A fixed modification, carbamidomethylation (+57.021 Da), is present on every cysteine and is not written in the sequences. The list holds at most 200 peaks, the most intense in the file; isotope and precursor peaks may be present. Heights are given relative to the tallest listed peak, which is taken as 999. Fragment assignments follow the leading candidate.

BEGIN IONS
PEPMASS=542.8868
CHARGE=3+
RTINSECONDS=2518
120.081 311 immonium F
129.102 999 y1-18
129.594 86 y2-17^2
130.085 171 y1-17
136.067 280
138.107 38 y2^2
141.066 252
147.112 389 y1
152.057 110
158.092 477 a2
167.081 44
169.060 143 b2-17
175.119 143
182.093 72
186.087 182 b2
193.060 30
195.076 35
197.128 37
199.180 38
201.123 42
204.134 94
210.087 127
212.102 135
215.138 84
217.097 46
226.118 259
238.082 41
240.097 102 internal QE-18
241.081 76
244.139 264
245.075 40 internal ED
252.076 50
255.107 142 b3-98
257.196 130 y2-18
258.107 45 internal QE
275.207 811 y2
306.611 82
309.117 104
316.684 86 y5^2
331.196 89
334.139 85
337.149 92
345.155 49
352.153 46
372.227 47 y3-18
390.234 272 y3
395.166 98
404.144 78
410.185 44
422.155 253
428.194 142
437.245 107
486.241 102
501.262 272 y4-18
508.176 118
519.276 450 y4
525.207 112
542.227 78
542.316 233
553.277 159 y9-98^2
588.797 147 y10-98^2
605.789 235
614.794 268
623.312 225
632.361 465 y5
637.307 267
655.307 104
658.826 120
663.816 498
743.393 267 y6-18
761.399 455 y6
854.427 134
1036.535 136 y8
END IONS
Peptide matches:
* NAS(ph)AS(ph)FQELEDKK [99%]
Chemical formula: C62H101N17O30P2; Matched intensity: 53%; Cleavages seen: 8 of 12; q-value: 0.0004; Protein: DnaJ homolog subfamily C member 2 (DNAJC2, Q99543); Neutral mass: 1625.639 Da; Residues the ladder does not order: N1-A2, S3-S5, F6-Q7

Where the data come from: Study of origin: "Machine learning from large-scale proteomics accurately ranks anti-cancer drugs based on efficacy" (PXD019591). Species of origin: Homo sapiens. The protein sample was treated with trypsin for digestion. Recorded on Q Exactive Plus.